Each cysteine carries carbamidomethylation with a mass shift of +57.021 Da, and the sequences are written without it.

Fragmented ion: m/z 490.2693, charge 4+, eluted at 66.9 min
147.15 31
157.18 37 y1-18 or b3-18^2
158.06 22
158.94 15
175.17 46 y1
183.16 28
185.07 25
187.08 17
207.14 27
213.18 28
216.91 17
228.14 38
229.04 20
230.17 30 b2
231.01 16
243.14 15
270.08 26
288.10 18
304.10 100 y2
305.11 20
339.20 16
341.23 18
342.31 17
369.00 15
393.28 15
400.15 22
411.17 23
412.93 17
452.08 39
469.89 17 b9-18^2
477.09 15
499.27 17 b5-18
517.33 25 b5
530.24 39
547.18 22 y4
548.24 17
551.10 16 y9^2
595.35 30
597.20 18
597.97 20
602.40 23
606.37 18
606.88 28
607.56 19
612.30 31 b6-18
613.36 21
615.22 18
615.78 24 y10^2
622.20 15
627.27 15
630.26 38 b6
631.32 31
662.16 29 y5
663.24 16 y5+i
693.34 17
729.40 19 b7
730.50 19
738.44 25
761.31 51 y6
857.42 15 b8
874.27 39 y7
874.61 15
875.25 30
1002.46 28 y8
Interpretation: TKTEGLVQVKLVDQDER
How sure: 0.99
Modified residues: none
Error: +0.0 ppm
Explained intensity: 38%
Protein match: Complement factor I (Cfi, Q61129)
Protein positions: 124-140
Species: Mus musculus
Measured neutral mass: 1957.048 Da

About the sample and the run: Organism: Mus musculus. Protein digestion was performed with trypsin. Fragment masses are of low resolution, good to about 0.5 m/z.